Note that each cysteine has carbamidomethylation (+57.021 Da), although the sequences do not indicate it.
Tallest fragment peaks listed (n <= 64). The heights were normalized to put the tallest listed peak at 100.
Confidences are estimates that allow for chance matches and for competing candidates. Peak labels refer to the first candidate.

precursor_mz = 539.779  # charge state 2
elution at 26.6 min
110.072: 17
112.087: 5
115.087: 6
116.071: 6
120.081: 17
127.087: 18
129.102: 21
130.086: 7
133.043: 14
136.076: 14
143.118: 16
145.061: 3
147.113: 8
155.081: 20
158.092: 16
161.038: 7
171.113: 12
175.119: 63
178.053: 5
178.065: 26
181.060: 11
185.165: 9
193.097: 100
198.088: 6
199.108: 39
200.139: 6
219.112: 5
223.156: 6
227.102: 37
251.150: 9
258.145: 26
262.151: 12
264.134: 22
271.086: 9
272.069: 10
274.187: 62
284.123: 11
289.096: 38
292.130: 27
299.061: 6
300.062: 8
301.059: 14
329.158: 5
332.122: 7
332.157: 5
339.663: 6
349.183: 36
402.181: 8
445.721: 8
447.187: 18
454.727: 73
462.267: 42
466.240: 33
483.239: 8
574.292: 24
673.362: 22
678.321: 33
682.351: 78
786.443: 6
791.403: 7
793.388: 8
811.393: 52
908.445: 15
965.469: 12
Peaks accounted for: nothing assigned
Best hit: no confident match
Observed mass: 1077.543 Da

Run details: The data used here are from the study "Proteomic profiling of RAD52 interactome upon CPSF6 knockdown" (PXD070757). The material is from Homo sapiens. Conditions of this sample: strain: HEK293T; material: cells; genotype: control shRNA; treatment: RAD52-FLAG bait; extract: anti-FLAG immunoprecipitation. Cleaved with trypsin. The mass spectrometer used was Q Exactive, with HCD as the fragmentation method.